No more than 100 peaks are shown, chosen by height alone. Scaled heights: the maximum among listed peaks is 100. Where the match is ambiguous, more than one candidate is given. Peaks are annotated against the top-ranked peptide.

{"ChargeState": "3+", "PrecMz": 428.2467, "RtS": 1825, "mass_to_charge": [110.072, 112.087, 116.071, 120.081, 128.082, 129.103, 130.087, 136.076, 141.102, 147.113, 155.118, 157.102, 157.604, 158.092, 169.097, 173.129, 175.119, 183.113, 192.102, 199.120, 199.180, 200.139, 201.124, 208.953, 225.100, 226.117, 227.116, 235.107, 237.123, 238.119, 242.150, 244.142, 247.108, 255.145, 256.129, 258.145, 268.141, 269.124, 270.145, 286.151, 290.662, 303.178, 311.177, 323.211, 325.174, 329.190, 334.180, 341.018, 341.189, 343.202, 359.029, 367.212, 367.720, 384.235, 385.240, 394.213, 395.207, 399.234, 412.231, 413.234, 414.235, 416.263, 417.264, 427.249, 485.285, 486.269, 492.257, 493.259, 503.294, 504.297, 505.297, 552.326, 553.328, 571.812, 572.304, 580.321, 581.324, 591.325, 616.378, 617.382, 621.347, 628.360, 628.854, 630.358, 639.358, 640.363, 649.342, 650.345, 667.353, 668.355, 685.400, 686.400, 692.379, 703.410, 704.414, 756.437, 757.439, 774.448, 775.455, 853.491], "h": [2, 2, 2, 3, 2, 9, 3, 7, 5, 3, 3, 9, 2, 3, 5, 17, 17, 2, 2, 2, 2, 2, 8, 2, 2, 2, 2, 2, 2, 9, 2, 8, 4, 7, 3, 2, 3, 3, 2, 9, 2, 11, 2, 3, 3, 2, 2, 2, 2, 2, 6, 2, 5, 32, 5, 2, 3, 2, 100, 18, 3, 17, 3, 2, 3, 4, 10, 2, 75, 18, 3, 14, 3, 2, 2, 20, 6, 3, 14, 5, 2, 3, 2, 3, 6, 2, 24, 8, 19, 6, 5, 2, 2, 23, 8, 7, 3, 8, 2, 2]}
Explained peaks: {"412.23": "b4", "503.29": "y4", "384.24": "a4", "649.34": "b7-18", "703.41": "y6", "580.32": "b6", "667.35": "b7", "413.23": "b4 isotope", "504.30": "y4 isotope", "416.26": "y3", "175.12": "y1", "173.13": "SL-28 internal", "552.33": "a6", "616.38": "y5", "303.18": "y2", "492.26": "b5-17", "238.12": "SPA-18 internal", "286.15": "y2-17", "650.35": "b7-18 isotope", "774.45": "y7", "201.12": "SL internal", "244.14": "b2", "704.41": "y6 isotope", "255.15": "b5^2", "756.44": "y7-18", "581.32": "b6 isotope", "639.36": "a7", "668.36": "b7 isotope", "385.24": "a4 isotope", "169.10": "PA internal", "685.40": "y6-18", "617.38": "y5 isotope", "141.10": "PA-28 internal", "486.27": "y4-17", "325.17": "b7-18^2", "553.33": "a6 isotope", "417.26": "y3 isotope", "505.30": "y4 2nd isotope", "256.13": "SPA internal", "395.21": "b4-17", "414.24": "b4 2nd isotope", "158.09": "y1-17", "757.44": "y7-18 isotope", "485.29": "y4-18", "686.40": "y6-18 isotope", "227.12": "b2-17", "493.26": "b5-17 isotope", "853.49": "y8-18", "640.36": "a7 isotope", "334.18": "b7^2", "343.20": "y6-18^2", "183.11": "SL-18 internal", "775.46": "y7 isotope", "242.15": "LQ internal", "399.23": "y3-17", "112.09": "Imm-R-17", "290.66": "b6^2"}
Proposed peptides:
* RSPAPASLSLQR (confidence 0.99)
Chemical formula: C54H95N19O17; Calculated mass: 1281.7153 Da; Precursor mass error: +2.3 ppm; Explained intensity: 83%; Order taken from the database: R1-S2, P3-A4

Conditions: This sample is of Homo sapiens origin. Which fragmentation method? HCD.